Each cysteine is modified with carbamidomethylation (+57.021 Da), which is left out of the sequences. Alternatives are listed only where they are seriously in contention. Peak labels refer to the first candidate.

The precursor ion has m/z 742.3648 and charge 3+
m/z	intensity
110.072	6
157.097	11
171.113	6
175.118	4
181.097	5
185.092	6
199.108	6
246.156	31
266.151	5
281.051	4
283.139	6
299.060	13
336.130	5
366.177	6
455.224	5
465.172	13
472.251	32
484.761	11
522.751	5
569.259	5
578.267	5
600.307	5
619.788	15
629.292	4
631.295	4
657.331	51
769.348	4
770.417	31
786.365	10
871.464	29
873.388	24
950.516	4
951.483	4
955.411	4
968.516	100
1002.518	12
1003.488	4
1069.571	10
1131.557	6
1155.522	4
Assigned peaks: 110.072 is imm(H), 157.097 is a2, 171.113 is int(LG), 175.118 is y1, 181.097 is int(TP-H2O), 185.092 is b2, 199.108 is int(TP), 246.156 is y2, 266.151 is b3-H2O, 283.139 is int(PGQ), 455.224 is y4-NH3, 472.251 is y4, 484.761 is y9^2+, 569.259 is b11-H2O^2+, 578.267 is b11^2+, 600.307 is y5, 619.788 is b12-H2O^2+, 631.295 is b6-H2O, 657.331 is y6, 770.417 is y7, 786.365 is b7, 871.464 is y8, 873.388 is b8, 951.483 is y9-NH3, 968.516 is y9, 1069.571 is y10, 1155.522 is b11
Best candidate: SPVNNHHSPGQTPTLGQPEAR with an M+1 precursor, 90%
Formula: C93H146N32O32 | Theoretical neutral mass: 2223.0781 Da | Bonds covered: 12 of 20 | Observed mass: 2224.073 Da (M+1 peak) | Residues the ladder does not order: S1-P2, V3-H7, P9-Q11, P18-E19

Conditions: Sampled organism(s): Homo sapiens. Spectra were acquired by HCD fragmentation.